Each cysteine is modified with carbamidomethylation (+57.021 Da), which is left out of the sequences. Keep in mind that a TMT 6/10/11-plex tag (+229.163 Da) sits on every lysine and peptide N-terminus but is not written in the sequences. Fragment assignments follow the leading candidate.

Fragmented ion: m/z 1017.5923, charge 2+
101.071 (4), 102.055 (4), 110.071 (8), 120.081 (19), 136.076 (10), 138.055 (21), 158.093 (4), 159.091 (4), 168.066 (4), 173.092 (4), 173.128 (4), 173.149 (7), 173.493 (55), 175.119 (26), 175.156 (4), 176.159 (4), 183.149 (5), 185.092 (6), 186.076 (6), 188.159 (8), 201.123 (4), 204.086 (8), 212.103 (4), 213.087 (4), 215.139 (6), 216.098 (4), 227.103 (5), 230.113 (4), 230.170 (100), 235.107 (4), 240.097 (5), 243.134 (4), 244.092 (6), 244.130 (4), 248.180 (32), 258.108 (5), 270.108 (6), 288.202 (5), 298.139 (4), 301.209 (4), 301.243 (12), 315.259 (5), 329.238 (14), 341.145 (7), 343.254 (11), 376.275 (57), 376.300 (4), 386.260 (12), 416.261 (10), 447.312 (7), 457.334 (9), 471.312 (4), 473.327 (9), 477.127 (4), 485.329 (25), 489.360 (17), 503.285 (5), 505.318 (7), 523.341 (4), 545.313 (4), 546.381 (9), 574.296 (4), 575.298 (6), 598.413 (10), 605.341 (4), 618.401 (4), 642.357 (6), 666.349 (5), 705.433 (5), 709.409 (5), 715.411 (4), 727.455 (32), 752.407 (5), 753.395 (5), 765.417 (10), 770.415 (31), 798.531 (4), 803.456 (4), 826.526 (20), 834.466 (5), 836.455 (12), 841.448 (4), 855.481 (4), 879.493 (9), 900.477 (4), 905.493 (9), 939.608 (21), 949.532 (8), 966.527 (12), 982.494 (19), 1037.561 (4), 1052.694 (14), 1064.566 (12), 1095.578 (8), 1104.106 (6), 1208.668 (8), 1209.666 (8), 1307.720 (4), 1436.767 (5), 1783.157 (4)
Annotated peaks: 175.119 y(1) +R, 416.261 y(4) +AVA, 642.357 y(6) +PE, 770.415 y(7) +Q, 982.494 y(9) +PD, 1095.578 y(10) +L, 1208.668 y(11) +L, 1307.720 y(12) +V, 1436.767 y(13) +E, 329.238 b(1) +V, 386.260 b(2) +G, 485.329 b(3) +V, 598.413 b(4) +L, 727.455 b(5) +E, 826.526 b(6) +V, 939.608 b(7) +L, 1052.694 b(8) +L, 158.093 y(1)-17, 752.407 y(7)-18, 753.395 y(7)-17, 301.243 a(1), 457.334 a(3), 798.531 a(6), 298.139 int. PEA, 341.145 int. PDQ, 101.071 imm. Q, 102.055 imm. E, 230.170 whole tag, 1209.666 y(11) M+1
Peptide candidates: {"VGVLEVLLPDQPEAVAR": "99%"}
Precursor error: -1.1 ppm | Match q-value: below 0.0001 | Residues the ladder does not order: P9-D10, P12-E13, A14-A16

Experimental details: Sample source (organism): Sus scrofa domesticus. Myocardial proteins were digested with trypsin on 30K filters and labelled with TMT10plex. Peptides were separated on a 50 cm C18 nano-column with a 300 min gradient and analysed on an Orbitrap Fusion by DDA with HCD fragmentation. Experimental condition: strain: Large White; material: myocardial tissue. For digestion, trypsin was used. The fragmentation method was HCD, and the measurements were made on Orbitrap Fusion.